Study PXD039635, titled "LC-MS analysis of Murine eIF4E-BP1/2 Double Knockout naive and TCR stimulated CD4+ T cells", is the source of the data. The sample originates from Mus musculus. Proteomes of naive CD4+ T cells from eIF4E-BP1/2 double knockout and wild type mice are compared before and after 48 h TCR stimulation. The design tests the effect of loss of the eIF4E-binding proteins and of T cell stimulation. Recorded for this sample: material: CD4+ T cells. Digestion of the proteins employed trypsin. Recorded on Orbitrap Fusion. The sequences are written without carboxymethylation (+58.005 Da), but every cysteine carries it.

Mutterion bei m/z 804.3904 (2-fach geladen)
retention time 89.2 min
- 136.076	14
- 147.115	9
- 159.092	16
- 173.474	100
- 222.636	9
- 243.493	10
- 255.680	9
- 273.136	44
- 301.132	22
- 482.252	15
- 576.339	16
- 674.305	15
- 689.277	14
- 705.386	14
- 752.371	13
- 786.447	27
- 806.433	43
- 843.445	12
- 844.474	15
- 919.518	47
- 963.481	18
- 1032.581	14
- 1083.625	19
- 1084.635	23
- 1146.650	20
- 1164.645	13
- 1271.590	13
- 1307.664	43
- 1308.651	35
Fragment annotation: y1 +K (147.115) | y6 (576.339) | y7 +E (705.386) | y8 +T (806.433) | y9 +I (919.518) | y11 +NL (1146.650) | y12 +C (1307.664) | b2 +NW (301.132) | b5 +CNL (689.277) | a2 (273.136) | W immonium (159.092)
Peptide call: NWCNLITETAGSLK, 99%
Molecular formula: C69H110N18O24S | Precursor error: +0.1 ppm | Share of listed intensity explained: 43% | Taxon: Mus musculus | Precursor neutral mass: 1606.766 Da | Order taken from the database: N1-W2, N4-L5, T9-L13